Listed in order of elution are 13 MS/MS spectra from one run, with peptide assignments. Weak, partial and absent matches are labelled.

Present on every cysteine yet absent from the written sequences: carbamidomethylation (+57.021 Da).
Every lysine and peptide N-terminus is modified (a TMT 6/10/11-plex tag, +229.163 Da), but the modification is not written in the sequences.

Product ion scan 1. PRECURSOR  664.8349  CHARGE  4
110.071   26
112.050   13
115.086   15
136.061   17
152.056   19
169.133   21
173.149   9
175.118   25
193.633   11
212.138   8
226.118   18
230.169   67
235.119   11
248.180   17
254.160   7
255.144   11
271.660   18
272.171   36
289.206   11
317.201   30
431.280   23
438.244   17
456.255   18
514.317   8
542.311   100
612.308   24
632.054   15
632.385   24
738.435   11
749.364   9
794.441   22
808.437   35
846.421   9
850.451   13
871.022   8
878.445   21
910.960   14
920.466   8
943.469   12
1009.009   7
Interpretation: SPQPVPSPRPQSQPPHSS[Phospho]PSPR
Estimated confidence: about even
Close rivals: SPQPVPSPRPQSQPPHSSPS[Phospho]PR (less likely); SPQPVPSPRPQSQPPHS[Phospho]SPSPR (less likely)
Positional isomers that this scan does not fully resolve.
Source protein: Histone acetyltransferase p300 (EP300, Q09472)
Marked peaks for the first candidate:
mz,ion
110.071,H immonium
175.118,y1
226.118,int. PQ
230.169,cleaved tag
235.119,int. PH
254.160,y2-H2O
255.144,y2-NH3
272.171,y2
289.206,a1
317.201,b1
438.244,y4-H2O
456.255,y4
514.317,a3
542.311,b3
612.308,y6-H3PO4
738.435,b5
749.364,y7-H3PO4
808.437,b13(2+)
846.421,y8-H3PO4
910.960,y17-H3PO4(2+)
943.469,y9-H3PO4

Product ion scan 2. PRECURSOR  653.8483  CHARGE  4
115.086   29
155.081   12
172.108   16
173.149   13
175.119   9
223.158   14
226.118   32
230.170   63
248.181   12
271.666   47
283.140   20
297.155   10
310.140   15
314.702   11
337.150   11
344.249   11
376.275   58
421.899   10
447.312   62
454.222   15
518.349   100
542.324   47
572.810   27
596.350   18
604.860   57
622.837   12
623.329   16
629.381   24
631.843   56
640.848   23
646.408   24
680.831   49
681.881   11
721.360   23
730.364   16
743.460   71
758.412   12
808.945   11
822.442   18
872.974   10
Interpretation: RSS[Phospho]PSARPPDVPGQQPQAAK
Estimated confidence: highly likely
Close rivals: RS[Phospho]SPSARPPDVPGQQPQAAK (less likely)
Positional isomers that this scan does not fully resolve.
Mods: phosphorylation on S3
Explained intensity: 71%
Source protein: E3 ubiquitin-protein ligase ZFP91 (ZFP91, Q96JP5)
Residues the ladder does not order: R1-D10, P12-Q15
Marked peaks for the first candidate:
mz,ion
155.081,int. PG
226.118,int. QP
230.170,cleaved tag
271.666,b3-H3PO4(2+)
283.140,int. PGQ
297.155,int. PQA
310.140,int. PPD
376.275,y1
447.312,y2
454.222,b10(3+)
518.349,y3
542.324,b3-H3PO4
629.381,y4-NH3
631.843,b10-H3PO4(2+)
646.408,y4
680.831,b10(2+)
721.360,b11-H2O(2+)
730.364,b11(2+)
743.460,y5
758.412,b13-H3PO4(2+)
822.442,b14-H3PO4(2+)

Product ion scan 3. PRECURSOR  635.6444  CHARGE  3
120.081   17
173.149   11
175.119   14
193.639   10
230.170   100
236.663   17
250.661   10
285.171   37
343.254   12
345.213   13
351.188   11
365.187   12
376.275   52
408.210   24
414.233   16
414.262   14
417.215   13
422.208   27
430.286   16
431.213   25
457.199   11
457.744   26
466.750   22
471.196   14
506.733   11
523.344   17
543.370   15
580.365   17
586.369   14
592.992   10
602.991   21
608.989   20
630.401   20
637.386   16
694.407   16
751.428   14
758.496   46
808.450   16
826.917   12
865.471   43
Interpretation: RNS[Phospho]CNVGGGGGGFK
Estimated confidence: almost certain
Mods: phosphorylation on S3
Explained intensity: 53%
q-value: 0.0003
Source protein: 7SK snRNA methylphosphate capping enzyme (MEPCE, Q7L2J0)
Residues the ladder does not order: S3-N5
Marked peaks:
mz,ion
120.081,F immonium
193.639,b1(2+)
230.170,cleaved tag
250.661,b2(2+)
285.171,b3-H3PO4(2+)
365.187,b4-H3PO4(2+)
376.275,y1
422.208,b5-H3PO4(2+)
471.196,b5(2+)
523.344,y2
580.365,y3
602.991,parent-H3PO4(3+)
637.386,y4
694.407,y5
751.428,y6
808.450,y7
865.471,y8

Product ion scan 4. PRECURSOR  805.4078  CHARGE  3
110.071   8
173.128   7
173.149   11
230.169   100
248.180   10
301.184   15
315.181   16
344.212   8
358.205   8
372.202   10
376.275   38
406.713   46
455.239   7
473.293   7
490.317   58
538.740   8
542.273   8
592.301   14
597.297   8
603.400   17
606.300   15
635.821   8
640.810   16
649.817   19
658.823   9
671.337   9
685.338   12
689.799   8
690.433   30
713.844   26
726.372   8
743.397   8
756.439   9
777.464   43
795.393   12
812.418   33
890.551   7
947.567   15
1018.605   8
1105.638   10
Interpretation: NRENS[Phospho]PSSQSAGLSSINK
Estimated confidence: almost certain
Mods: phosphorylation on S5
Explained intensity: 80%
Source protein: Zinc finger protein 106 (ZNF106, Q9H2Y7)
Residues the ladder does not order: R2-E3, S5-Q9
Marked peaks:
mz,ion
230.169,cleaved tag
315.181,b3(2+)
344.212,b1
372.202,b4(2+)
376.275,y1
406.713,b5-H3PO4(2+)
455.239,b6-H3PO4(2+)
473.293,y2-NH3
490.317,y2
538.740,b7-H2O(2+)
542.273,b8-H3PO4(2+)
603.400,y3
606.300,b9-H3PO4(2+)
649.817,b10-H3PO4(2+)
685.338,b11-H3PO4(2+)
689.799,b10-H2O(2+)
690.433,y4
713.844,b12-H3PO4(2+)
726.372,b4-NH3
743.397,b4
777.464,y5
812.418,b5-H3PO4
890.551,y6
947.567,y7
1018.605,y8
1105.638,y9

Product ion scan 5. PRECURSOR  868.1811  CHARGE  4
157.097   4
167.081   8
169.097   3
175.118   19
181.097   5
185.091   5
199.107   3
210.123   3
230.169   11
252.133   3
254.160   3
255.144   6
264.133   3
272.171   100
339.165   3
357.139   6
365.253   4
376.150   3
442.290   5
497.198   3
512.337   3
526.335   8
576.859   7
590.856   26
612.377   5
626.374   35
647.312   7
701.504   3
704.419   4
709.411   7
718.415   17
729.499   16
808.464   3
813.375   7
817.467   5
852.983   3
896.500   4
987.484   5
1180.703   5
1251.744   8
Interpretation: AAKPGPAEAPSPTASPSGDAS[Phospho]PPATAPYDPR
Estimated confidence: more likely than not
Close rivals: AAKPGPAEAPSPTASPS[Phospho]GDASPPATAPYDPR (less likely)
Positional isomers that this scan does not fully resolve.
Source protein: Zinc finger CCCH domain-containing protein 4 (ZC3H4, Q9UPT8)
Marked peaks for the first candidate:
mz,ion
157.097,int. PS-CO
167.081,int. PS-H2O
169.097,int. PA
175.118,y1
181.097,int. PT-H2O
185.091,int. PS
199.107,int. PT
230.169,cleaved tag
252.133,int. PGP
254.160,y2-H2O
255.144,y2-NH3
272.171,y2
357.139,int. PSGD
365.253,b3(2+)
376.150,int. PYD
442.290,b5(2+)
512.337,int. KPG
526.335,b7(2+)
590.856,b8(2+)
626.374,b9(2+)
647.312,y5
701.504,a3
709.411,b11-H2O(2+)
718.415,b11(2+)
729.499,b3
808.464,b13-H2O(2+)
817.467,b13(2+)
852.983,b14(2+)
896.500,b15(2+)
987.484,y9
1180.703,b8
1251.744,b9

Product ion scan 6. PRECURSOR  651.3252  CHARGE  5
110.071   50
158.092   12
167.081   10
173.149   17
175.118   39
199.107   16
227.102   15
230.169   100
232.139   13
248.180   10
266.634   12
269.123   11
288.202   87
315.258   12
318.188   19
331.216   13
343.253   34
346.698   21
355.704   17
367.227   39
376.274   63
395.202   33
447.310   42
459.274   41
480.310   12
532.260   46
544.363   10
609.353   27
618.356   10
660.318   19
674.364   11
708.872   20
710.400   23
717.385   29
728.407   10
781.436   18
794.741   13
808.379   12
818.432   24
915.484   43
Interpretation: HIEPELAGRDS[Phospho]PIRAEMPGNLQHYGR
Estimated confidence: highly likely
Mods: phosphorylation on S11
Explained intensity: 42%
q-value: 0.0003
Source protein: Vacuolar fusion protein CCZ1 homolog (CCZ1, P86791)
Residues the ladder does not order: P4-D10, S11-L21
Marked peaks:
mz,ion
110.071,H immonium
158.092,y1-NH3
175.118,y1
230.169,cleaved tag
232.139,y2
266.634,y4(2+)
269.123,int. PGN
367.227,b1
395.202,y3
480.310,b2
532.260,y4
609.353,b3
660.318,y5
674.364,b10(2+)
708.872,b11-H3PO4(2+)

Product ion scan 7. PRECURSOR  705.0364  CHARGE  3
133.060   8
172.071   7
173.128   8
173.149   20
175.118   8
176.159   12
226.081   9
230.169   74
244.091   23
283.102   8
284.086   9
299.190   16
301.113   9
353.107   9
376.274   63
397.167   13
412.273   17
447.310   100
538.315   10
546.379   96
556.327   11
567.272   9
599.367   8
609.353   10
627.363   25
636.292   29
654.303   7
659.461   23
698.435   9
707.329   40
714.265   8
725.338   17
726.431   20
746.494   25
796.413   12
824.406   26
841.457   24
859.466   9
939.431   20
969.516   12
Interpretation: S[Phospho]IGSAVDQGNESIVAK
Estimated confidence: almost certain
Mods: phosphorylation on S1
Explained intensity: 81%
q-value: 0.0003
Source protein: Rac GTPase-activating protein 1 (RACGAP1, Q9H0H5)
Residues the ladder does not order: I2-G3, Q8-E11
Marked peaks:
mz,ion
172.071,int. GN
230.169,cleaved tag
244.091,int. DQ
301.113,int. DQG
376.274,y1
397.167,b1
412.273,b2-H3PO4
447.310,y2
546.379,y3
556.327,b4-H3PO4
567.272,b3
627.363,b5-H3PO4
636.292,b4-H2O
654.303,b4
659.461,y4
707.329,b5-H2O
725.338,b5
726.431,b6-H3PO4
746.494,y5
796.413,a6
824.406,b6
841.457,b7-H3PO4
939.431,b7
969.516,b8-H3PO4

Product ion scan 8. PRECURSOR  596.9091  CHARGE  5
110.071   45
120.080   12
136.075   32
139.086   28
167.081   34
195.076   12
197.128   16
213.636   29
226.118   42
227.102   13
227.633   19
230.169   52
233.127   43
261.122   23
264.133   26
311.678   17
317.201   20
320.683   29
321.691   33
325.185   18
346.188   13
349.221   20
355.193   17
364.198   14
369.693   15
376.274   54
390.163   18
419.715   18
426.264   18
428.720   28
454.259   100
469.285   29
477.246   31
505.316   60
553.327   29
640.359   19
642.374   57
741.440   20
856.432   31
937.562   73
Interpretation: SHVSSEPYEPIS[Phospho]PPQVPVVHEK
Estimated confidence: about even
Close rivals: SHVSSEPY[Phospho]EPISPPQVPVVHEK (about even)
Positional isomers that this scan does not fully resolve.
Source protein: Nuclear receptor corepressor 1 (NCOR1, O75376)
Marked peaks for the first candidate:
mz,ion
110.071,H immonium
136.075,Y immonium
197.128,int. VP
226.118,int. PQ
227.102,int. EP
227.633,b2(2+)
230.169,cleaved tag
233.127,int. PY-CO
261.122,int. PY
311.678,b4-H2O(2+)
317.201,b1
320.683,b4(2+)
321.691,y3(2+)
325.185,int. PQV
355.193,b5-H2O(2+)
364.198,b5(2+)
376.274,y1
390.163,int. EPY
419.715,b6-H2O(2+)
426.264,a2
428.720,b6(2+)
454.259,b2
469.285,y6(2+)
477.246,b7(2+)
505.316,y2
553.327,b3
640.359,b4
642.374,y3
741.440,y4
856.432,b6
937.562,y6

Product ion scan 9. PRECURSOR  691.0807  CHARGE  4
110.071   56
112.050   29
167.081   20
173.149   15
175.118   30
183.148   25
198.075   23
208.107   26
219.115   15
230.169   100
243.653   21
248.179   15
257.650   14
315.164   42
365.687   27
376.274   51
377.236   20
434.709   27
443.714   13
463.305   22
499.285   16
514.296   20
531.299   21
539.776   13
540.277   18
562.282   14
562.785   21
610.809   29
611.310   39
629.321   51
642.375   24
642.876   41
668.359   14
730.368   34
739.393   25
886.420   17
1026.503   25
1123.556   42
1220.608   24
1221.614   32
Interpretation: FHDTSS[Phospho]PLM[Oxidation]VTPPSAEAHWAVR
Estimated confidence: more likely than not
Close rivals: FHDTS[Phospho]SPLM[Oxidation]VTPPSAEAHWAVR (less likely)
Positional isomers that this scan does not fully resolve.
Source protein: Epidermal growth factor receptor substrate 15-like 1 (EPS15L1, Q9UBC2)
Marked peaks for the first candidate:
mz,ion
110.071,H immonium
175.118,y1
230.169,cleaved tag
257.650,b2(2+)
315.164,b3(2+)
365.687,b4(2+)
377.236,b1
443.714,b6-H3PO4(2+)
514.296,b2
531.299,y4
562.282,y10(2+)
610.809,y11(2+)
611.310,b3-H2O
629.321,b3
668.359,y5
730.368,b4
739.393,y6
886.420,b6-H3PO4
1026.503,y9
1123.556,y10
1220.608,y11
1221.614,y11 isotope

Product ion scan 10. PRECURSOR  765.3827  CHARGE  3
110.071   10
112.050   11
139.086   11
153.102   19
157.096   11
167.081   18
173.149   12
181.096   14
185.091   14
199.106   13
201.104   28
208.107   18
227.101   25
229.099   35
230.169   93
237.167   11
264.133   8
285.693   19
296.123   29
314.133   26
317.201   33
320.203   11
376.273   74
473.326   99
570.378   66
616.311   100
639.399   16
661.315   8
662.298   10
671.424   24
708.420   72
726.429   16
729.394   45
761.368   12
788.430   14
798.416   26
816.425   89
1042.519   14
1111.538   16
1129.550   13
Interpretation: SPSDLSPESPMLSS[Phospho]PPK
Estimated confidence: almost certain
Mods: phosphorylation on S14
Explained intensity: 81%
Source protein: Stathmin-3 (STMN3, Q9NZ72)
Residues the ladder does not order: P2-D4, P7-E8, P10-S14
Marked peaks:
mz,ion
157.096,int. PS-CO
167.081,int. PS-H2O
185.091,int. PS
199.106,int. PE-CO
201.104,int. PM-CO
227.101,int. PE
229.099,int. PM
230.169,cleaved tag
237.167,y2(2+)
285.693,y3(2+)
296.123,int. SPE-H2O
314.133,int. SPE
317.201,b1
320.203,y4-H3PO4(2+)
376.273,y1
473.326,y2
570.378,y3
616.311,b4
639.399,y4-H3PO4
726.429,y5-H3PO4
729.394,b5
788.430,a6
798.416,b6-H2O
816.425,b6
1042.519,b8
1111.538,b9-H2O
1129.550,b9

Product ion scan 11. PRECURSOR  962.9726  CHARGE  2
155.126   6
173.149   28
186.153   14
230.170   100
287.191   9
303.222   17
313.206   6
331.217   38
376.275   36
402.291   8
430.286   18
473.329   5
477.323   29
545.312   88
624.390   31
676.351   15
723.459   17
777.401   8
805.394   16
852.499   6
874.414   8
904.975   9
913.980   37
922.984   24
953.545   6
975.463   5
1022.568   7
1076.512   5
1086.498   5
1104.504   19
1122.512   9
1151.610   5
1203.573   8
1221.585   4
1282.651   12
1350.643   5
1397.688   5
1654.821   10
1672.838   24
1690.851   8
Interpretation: TVDMES[Phospho]TEVFTK
Estimated confidence: highly likely
Mods: phosphorylation on S6
Explained intensity: 77%
Source protein: Alpha-S2-casein (CSN1S2, P02663)
Residues the ladder does not order: none
Marked peaks:
mz,ion
230.170,cleaved tag
303.222,a1
331.217,b1
376.275,y1
402.291,a2
430.286,b2
477.323,y2
545.312,b3
624.390,y3
676.351,b4
723.459,y4
777.401,a5
805.394,b5
852.499,y5
874.414,b6-H3PO4
913.980,parent-H3PO4(2+)
953.545,y6
975.463,b7-H3PO4
1022.568,y7-H3PO4
1104.504,b8-H3PO4
1151.610,y8-H3PO4
1203.573,b9-H3PO4
1282.651,y9-H3PO4
1350.643,b10-H3PO4
1397.688,y10-H3PO4

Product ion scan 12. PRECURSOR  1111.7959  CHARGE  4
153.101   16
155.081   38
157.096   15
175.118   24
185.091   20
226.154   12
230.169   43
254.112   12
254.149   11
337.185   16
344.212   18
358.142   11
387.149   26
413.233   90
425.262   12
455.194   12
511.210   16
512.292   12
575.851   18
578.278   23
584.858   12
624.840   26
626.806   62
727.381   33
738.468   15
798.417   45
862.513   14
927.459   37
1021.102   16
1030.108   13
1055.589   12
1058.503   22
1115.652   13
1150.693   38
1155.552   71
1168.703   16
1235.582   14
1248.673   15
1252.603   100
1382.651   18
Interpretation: NS[Phospho]PVTKTPPRDLPTIPGVTS[Phospho]PSSDEPPMEASQSHLR
Estimated confidence: less likely
Close rivals: NS[Phospho]PVTKTPPRDLPTIPGVTSPSS[Phospho]DEPPMEASQSHLR (less likely); NS[Phospho]PVTKT[Phospho]PPRDLPTIPGVTSPSSDEPPMEASQSHLR (less likely); NS[Phospho]PVTKTPPRDLPTIPGVTSPS[Phospho]SDEPPMEASQSHLR (less likely)
Positional isomers that this scan does not fully resolve.
Marked peaks for the first candidate:
mz,ion
155.081,int. PG
157.096,int. GV
175.118,y1
185.091,int. PS
230.169,cleaved tag
254.149,int. PGV
344.212,b1
358.142,int. PME
387.149,int. PSSD
413.233,b2-H3PO4
425.262,y3
455.194,int. EPPM
511.210,b2
512.292,y4
578.278,y10(2+)
584.858,b7-H3PO4(2+)
624.840,b7-H2O(2+)
626.806,y11(2+)
727.381,y6
798.417,y7
927.459,y8
1058.503,y9
1155.552,y10
1168.703,b7-H3PO4
1235.582,y11-NH3
1248.673,b7-H2O
1252.603,y11

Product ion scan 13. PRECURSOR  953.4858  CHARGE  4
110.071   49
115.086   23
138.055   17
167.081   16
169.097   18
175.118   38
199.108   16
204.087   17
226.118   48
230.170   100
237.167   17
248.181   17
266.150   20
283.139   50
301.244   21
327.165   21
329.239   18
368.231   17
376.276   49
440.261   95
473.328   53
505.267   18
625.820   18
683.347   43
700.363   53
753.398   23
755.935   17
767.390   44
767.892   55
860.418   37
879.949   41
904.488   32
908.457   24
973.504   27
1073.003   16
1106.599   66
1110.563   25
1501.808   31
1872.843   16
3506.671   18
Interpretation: VSGEEELHTGPPAPQGPLSVPQGLPTQSLAS[Phospho]PPAR
Estimated confidence: more likely than not
Close rivals: VSGEEELHTGPPAPQGPLSVPQGLPTQS[Phospho]LASPPAR (less likely); VSGEEELHTGPPAPQGPLSVPQGLPT[Phospho]QSLASPPAR (less likely)
Positional isomers that this scan does not fully resolve.
Source protein: Serine/threonine-protein phosphatase 6 regulatory subunit 1 (PPP6R1, Q9UPN7)
Marked peaks for the first candidate:
mz,ion
110.071,H immonium
169.097,int. PA
175.118,y1
199.108,int. PT
226.118,int. PQ
230.170,cleaved tag
266.150,int. PPA
283.139,int. PQG
301.244,a1
327.165,int. PTQ
329.239,b1
440.261,y4
625.820,b10-H2O(2+)
683.347,b11(2+)
767.390,b13(2+)
767.892,b13(2+) isotope
860.418,b6
879.949,b15(2+)
908.457,b16(2+)
973.504,b7
1106.599,y11-H3PO4
1110.563,b8
1501.808,y15-H3PO4

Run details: Organism of origin: Homo sapiens. Digestion enzyme: trypsin. The data come from Q Exactive.